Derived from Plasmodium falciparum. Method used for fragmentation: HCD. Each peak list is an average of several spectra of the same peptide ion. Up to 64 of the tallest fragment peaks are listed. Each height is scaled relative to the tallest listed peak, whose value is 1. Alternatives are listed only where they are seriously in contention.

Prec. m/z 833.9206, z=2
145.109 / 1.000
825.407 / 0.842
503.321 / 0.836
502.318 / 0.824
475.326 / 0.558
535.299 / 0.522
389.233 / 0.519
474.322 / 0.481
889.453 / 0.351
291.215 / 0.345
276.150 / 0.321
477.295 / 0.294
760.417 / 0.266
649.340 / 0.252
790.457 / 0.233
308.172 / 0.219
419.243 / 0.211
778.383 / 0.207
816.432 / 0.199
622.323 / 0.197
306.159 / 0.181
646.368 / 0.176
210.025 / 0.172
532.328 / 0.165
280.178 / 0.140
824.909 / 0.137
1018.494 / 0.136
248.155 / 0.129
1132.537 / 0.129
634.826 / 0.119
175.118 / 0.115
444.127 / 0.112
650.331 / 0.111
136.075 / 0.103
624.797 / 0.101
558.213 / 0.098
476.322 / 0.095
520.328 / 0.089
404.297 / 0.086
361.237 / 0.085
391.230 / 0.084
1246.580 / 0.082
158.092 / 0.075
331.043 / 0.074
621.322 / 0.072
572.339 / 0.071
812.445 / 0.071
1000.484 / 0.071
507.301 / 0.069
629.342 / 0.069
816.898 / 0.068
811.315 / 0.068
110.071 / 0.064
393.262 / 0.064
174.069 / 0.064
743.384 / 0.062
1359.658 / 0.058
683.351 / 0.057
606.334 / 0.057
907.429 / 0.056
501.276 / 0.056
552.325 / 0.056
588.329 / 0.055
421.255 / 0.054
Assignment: [+144.1021]-YINNEENNLIMR
ID confidence: very strong
Modifications: an iTRAQ 4-plex tag on the N-terminus; Chemical formula: C68[13C]3H115N20[15N]O23S; Share of listed intensity explained: 46%; Bond coverage: 11 of 11
Identified fragments:
145.109 / 1.000 (intact tag)
825.407 / 0.842 (parent-NH3++)
503.321 / 0.836 (n/a)
502.318 / 0.824 (n/a)
475.326 / 0.558 (n/a)
535.299 / 0.522 (b3+)
389.233 / 0.519 (n/a)
474.322 / 0.481 (n/a)
889.453 / 0.351 (y7+)
291.215 / 0.345 (n/a)
276.150 / 0.321 (n/a)
477.295 / 0.294 (n/a)
760.417 / 0.266 (y6+)
649.340 / 0.252 (b4+)
790.457 / 0.233 (n/a)
308.172 / 0.219 (b1+)
419.243 / 0.211 (y3+)
778.383 / 0.207 (b5+)
816.432 / 0.199 (n/a)
622.323 / 0.197 (n/a)
306.159 / 0.181 (y2+)
646.368 / 0.176 (y5+)
210.025 / 0.172 (n/a)
532.328 / 0.165 (y4+)
280.178 / 0.140 (a1+)
824.909 / 0.137 (parent-H2O++)
1018.494 / 0.136 (y8+)
248.155 / 0.129 (n/a)
1132.537 / 0.129 (y9+)
634.826 / 0.119 (n/a)
175.118 / 0.115 (y1+)
444.127 / 0.112 (n/a)
650.331 / 0.111 (n/a)
136.075 / 0.103 (immonium Y)
624.797 / 0.101 (n/a)
558.213 / 0.098 (n/a)
476.322 / 0.095 (n/a)
520.328 / 0.089 (n/a)
404.297 / 0.086 (n/a)
361.237 / 0.085 (n/a)
391.230 / 0.084 (n/a)
1246.580 / 0.082 (y10+)
158.092 / 0.075 (y1-NH3+)
331.043 / 0.074 (n/a)
621.322 / 0.072 (n/a)
572.339 / 0.071 (n/a)
812.445 / 0.071 (n/a)
1000.484 / 0.071 (y8-H2O+)
507.301 / 0.069 (a3+)
629.342 / 0.069 (y5-NH3+)
816.898 / 0.068 (n/a)
811.315 / 0.068 (n/a)
110.071 / 0.064 (n/a)
393.262 / 0.064 (a2+)
174.069 / 0.064 (n/a)
743.384 / 0.062 (y6-NH3+)
1359.658 / 0.058 (y11+)
683.351 / 0.057 (n/a)
606.334 / 0.057 (n/a)
907.429 / 0.056 (b6+)
501.276 / 0.056 (n/a)
552.325 / 0.056 (n/a)
588.329 / 0.055 (n/a)
421.255 / 0.054 (b2+)